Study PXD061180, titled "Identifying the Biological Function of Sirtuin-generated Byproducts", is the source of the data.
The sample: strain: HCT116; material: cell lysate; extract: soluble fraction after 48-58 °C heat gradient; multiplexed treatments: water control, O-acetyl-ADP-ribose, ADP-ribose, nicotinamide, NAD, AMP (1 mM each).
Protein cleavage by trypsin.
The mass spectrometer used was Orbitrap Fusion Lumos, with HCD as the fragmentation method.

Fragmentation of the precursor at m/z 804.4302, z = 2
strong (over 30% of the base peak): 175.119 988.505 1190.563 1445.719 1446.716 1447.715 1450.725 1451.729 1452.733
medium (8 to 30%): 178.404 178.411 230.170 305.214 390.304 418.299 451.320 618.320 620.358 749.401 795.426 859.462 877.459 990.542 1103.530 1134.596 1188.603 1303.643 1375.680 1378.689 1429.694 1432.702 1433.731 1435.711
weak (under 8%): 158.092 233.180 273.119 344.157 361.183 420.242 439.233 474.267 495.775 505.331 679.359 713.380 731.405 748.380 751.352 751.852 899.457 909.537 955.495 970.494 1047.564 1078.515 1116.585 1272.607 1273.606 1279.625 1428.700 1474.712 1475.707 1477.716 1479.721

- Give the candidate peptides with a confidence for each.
  1. [+304.2071]-ISDEQLGSIADR (prob. 0.99)

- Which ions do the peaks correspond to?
  y1 +R (175.119), y3 +AD (361.183), y4 +I (474.267), y6 +GS (618.320), y7 +L (731.405), y8 +Q (859.462), y9 +E (988.505), y10 +D (1103.530), y11 +S (1190.563), b1 +[+304.2071]-I (418.299), b2 +S (505.331), b3 +D (620.358), b4 +E (749.401), b5 +Q (877.459), b6 +L (990.542), b7 +G (1047.564), b8 +S (1134.596), y1-NH3 (158.092), y2-NH3 (273.119), y3-NH3 (344.157), y9-H2O (970.494), b8-H2O (1116.585), a1 (390.304), parent-H2O++ (795.426), cleaved tag (305.214)

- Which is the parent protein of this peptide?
  Calcineurin B homologous protein 1 (CHP1, Q99653), residues 147 to 158.